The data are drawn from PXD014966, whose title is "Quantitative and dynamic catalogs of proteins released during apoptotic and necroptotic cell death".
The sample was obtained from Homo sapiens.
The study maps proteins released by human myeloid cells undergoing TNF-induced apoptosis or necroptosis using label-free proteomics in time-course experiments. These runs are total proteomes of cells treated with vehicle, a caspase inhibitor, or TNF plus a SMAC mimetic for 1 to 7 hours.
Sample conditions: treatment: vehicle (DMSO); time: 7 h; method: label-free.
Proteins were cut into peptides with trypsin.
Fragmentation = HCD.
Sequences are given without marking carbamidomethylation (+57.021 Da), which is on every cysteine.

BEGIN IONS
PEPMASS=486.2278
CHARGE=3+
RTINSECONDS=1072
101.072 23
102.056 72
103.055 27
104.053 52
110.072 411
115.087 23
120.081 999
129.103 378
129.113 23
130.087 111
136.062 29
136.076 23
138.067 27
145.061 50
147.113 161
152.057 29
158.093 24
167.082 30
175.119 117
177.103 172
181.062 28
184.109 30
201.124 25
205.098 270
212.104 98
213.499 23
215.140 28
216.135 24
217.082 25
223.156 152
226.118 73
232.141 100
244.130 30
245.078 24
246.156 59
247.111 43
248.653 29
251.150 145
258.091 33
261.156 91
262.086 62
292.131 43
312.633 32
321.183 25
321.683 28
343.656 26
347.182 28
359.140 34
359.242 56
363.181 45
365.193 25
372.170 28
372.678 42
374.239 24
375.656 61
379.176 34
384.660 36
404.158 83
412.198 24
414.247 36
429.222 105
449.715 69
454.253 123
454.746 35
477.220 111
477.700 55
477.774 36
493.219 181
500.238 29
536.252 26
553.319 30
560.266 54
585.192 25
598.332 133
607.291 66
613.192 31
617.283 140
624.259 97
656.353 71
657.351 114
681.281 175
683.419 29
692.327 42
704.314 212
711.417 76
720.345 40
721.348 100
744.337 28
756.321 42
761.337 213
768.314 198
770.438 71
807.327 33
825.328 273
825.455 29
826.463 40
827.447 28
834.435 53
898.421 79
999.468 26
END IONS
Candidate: PNM[Oxidation]VTPGHACTQK, probability 90%
Modified residues: oxidation on M3
Calculated mass: 1455.6599 Da
Precursor mass error: +1.2 ppm
Explained intensity: 20%
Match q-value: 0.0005
From protein: Fructose-bisphosphate aldolase A (ALDOA, P04075)
Residues: 231-243
Precursor neutral mass: 1455.662 Da
Fragment ions: y1 at 147.113, y4 at 536.252, y5 at 607.291, y6++ at 372.678, y8 at 898.421, y8++ at 449.715, y9 at 999.468, y9++ at 500.238, b2 at 212.104, b3 at 359.140, y1-H2O at 129.103, y1-NH3 at 130.087, a2 at 184.109, immonium Q at 101.072, immonium M at 104.053, immonium H at 110.072